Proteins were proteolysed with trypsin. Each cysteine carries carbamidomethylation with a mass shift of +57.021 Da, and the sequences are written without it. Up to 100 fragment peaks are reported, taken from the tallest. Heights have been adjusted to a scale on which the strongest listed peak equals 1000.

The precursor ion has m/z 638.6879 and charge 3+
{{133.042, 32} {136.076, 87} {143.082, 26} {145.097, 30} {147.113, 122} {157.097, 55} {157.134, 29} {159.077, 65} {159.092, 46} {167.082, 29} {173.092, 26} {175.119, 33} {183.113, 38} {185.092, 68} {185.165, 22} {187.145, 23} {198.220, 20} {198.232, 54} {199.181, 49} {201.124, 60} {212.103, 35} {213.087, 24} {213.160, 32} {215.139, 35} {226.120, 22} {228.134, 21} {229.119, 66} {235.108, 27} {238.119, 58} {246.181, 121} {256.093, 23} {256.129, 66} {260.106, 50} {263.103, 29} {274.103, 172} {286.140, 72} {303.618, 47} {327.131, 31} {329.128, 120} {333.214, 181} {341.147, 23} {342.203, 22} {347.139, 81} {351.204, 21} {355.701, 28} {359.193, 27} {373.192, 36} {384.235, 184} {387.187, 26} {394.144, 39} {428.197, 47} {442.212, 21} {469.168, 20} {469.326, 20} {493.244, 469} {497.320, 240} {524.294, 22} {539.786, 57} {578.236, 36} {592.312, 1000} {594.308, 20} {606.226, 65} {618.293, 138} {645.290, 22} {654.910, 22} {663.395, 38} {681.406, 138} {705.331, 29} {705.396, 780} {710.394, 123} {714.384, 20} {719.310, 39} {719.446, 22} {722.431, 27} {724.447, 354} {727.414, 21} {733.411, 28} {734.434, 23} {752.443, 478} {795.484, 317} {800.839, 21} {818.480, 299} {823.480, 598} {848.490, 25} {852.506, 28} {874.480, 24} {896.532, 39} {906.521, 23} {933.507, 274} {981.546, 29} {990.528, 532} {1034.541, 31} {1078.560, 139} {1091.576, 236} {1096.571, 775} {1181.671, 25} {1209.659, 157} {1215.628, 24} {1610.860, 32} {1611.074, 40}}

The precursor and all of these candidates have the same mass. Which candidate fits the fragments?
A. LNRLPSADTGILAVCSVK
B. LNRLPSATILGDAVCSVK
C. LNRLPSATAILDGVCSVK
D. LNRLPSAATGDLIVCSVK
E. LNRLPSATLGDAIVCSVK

Best fit: D
Matches (b and y ions) = 11 for A, 10 for B, 11 for C, 19 for D and 12 for E.

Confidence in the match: 0.99
Ion assignments:
mz,ion
133.042,imm. C(cam)
143.082,internal-AA
145.097,internal-AT-CO
147.113,y1
157.097,internal-PS-CO
159.077,internal-SA
167.082,internal-PS-H2O
173.092,internal-AT
185.092,internal-PS
185.165,internal-IV-CO
201.124,internal-DL-CO
213.160,internal-IV
228.134,b2
229.119,internal-DL
238.119,y4-H2O++
246.181,y2
256.093,internal-TGD-H2O
256.129,internal-PSA
260.106,internal-VC
274.103,internal-TGD
286.140,internal-GDL
329.128,internal-VCS-H2O
333.214,y3
342.203,internal-DLI
347.139,internal-VCS
373.192,internal-IVC
384.235,b3
387.187,internal-TGDL
469.326,a4
493.244,y4
497.320,b4
539.786,b11-H2O++
592.312,y5
663.395,b6-H2O
681.406,b6
705.396,y6
724.447,a7
734.434,b7-H2O
752.443,b7
795.484,a8
818.480,y7
823.480,b8
906.521,b9-H2O
933.507,y8
981.546,b10
990.528,y9
1078.560,b11-H2O
1091.576,y10
1096.571,b11
1181.671,a12
1209.659,b12